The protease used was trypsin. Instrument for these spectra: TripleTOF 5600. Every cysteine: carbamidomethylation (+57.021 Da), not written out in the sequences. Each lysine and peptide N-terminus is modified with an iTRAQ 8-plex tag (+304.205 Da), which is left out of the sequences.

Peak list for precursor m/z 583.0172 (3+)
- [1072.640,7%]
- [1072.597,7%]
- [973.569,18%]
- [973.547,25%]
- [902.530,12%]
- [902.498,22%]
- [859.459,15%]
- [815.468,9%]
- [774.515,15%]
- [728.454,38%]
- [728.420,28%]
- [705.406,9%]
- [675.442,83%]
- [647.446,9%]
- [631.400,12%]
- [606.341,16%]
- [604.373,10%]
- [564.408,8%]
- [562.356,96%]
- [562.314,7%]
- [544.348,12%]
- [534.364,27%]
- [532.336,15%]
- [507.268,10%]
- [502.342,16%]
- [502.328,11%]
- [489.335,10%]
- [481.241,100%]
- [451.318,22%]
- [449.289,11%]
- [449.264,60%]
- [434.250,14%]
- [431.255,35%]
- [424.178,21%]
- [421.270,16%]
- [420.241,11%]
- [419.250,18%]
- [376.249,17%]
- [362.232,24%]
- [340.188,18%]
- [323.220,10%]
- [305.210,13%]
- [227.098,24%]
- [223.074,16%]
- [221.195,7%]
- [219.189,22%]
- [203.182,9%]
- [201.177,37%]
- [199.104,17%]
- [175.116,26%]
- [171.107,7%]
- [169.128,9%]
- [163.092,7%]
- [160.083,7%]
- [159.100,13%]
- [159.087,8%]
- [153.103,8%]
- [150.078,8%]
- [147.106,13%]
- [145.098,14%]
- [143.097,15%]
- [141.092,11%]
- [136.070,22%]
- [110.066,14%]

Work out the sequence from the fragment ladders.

Precursor neutral mass is 1746.030 Da (m/z 583.0172, charge state 3+).

y series, read from the C-terminus, starting from water plus a proton (19.018):
y1 175.116: +156.098 = R
y ion 502.328: +327.212 = an unresolved gap
y ion 728.420: +226.092 = possibly E + P (order not shown)
y ion 815.468: +87.048 = S
y ion 902.498: +87.030 = S
y ion 973.547: +71.049 = A
y ion 1072.597: +99.050 = V
Step from the last y ion to MH+: 674.44 = an unresolved gap

Here is the b series, read from the N-terminus and starting from a proton (1.007):
b1 362.232: +361.225 = G with the terminal +304.21
b2 449.264: +87.032 = S
b3 562.356: +113.092 = L/I
b4 675.442: +113.086 = L/I
b5 774.515: +99.073 = V

The steps fix GSLLVASS[226.092 Da][327.212 Da]R, where a mass stands for residues that they leave open. Read L as L or I.

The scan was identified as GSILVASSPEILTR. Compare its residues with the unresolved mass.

226.092 = PE (calculated 226.095)
327.212 = ILT (calculated 327.216)
Calculated mass 1746.019 Da; observed 1746.030 Da.

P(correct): 99%
Peak labels: 562.356: b3 | 675.442: b4 | 449.264: b2 | 431.255: b2-H2O | 728.420: y6 | 534.364: a3 | 175.116: y1 | 973.547: y9 | 362.232: b1 | 902.498: y8 | 340.188: PEI internal | 421.270: a2 | 774.515: b5 | 544.348: b3-H2O | 502.328: y4 | 815.468: y7 | 1072.597: y10